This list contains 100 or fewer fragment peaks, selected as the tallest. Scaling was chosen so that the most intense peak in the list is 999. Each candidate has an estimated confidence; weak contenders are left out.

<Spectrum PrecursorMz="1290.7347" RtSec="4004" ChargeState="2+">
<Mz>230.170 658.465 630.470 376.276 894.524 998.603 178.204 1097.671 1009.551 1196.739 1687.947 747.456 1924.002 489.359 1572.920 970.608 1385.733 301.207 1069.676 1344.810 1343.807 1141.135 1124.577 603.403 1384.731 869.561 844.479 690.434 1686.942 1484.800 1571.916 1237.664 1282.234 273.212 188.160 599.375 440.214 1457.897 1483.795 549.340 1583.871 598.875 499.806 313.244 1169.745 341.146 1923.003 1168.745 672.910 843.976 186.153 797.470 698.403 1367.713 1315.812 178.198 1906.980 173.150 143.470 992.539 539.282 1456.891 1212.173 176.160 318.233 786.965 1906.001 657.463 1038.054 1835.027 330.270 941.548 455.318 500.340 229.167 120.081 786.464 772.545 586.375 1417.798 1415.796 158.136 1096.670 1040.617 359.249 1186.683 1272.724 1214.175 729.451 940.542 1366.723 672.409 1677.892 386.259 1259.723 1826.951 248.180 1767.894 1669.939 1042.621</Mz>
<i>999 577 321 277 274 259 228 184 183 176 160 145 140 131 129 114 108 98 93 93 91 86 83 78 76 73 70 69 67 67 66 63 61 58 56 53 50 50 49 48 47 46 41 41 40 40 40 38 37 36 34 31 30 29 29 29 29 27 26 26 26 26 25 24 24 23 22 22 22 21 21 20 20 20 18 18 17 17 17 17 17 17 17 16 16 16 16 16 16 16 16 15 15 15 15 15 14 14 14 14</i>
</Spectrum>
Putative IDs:
1. [TMT6plex]-AK[TMT6plex]PNEVVFLDDFGSNLK[TMT6plex], probability 0.99
Calculated monoisotopic mass: 2579.4568 Da | Precursor mass error: -0.7 ppm | Explained intensity: 74% | Cleavages seen: 15 of 16 | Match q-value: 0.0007 | Protein: Bifunctional epoxide hydrolase 2 (Ephx2, P34914) | Position in protein: 175-191 | Measured neutral mass: 2579.455 Da
Annotated peaks: 120.08 = F immonium, 230.17 = cleaved tag, 273.21 = a1, 301.21 = b1, 341.15 = internal PNE, 359.25 = y1-NH3, 376.28 = y1, 440.21 = internal PNEV, 455.32 = internal K[TMT6plex]P, 489.36 = y2, 539.28 = internal PNEVV, 586.38 = y3-NH3, 603.40 = y3, 630.47 = a2, 658.47 = b2, 672.41 = b8++, 690.43 = y4, 698.40 = internal K[TMT6plex]PNE, 729.45 = y5-H2O, 747.46 = y5, 786.46 = b10++, 786.97 = b10++ M+1, 843.98 = b11++, 844.48 = b11++ M+1, 869.56 = b4, 894.52 = y6, 970.61 = a5, 998.60 = b5, 1009.55 = y7, 1038.05 = b15-NH3++, 1069.68 = a6, 1097.67 = b6, 1124.58 = y8, 1168.75 = a7, 1169.75 = a7 M+1, 1196.74 = b7, 1237.66 = y9, 1315.81 = a8, 1343.81 = b8, 1344.81 = b8 M+1, 1366.72 = y10-H2O, 1367.71 = y10-NH3, 1384.73 = y10, 1385.73 = y10 M+1, 1456.89 = b9, 1483.80 = y11, 1484.80 = y11 M+1, 1571.92 = b10, 1686.94 = b11, 1923.00 = y15

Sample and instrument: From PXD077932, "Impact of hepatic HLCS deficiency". Derived from Mus musculus. Experimental condition: run type: fraction series; material: liver; genotype: Hlcs floxed; time: 24 h fasted; tmt mix: eGFP-injected control and iCre-injected Hlcs liver knockout; fraction: 9. Protein digestion was performed with trypsin. Peptides were fragmented with HCD and the spectra were recorded on Orbitrap Fusion Lumos.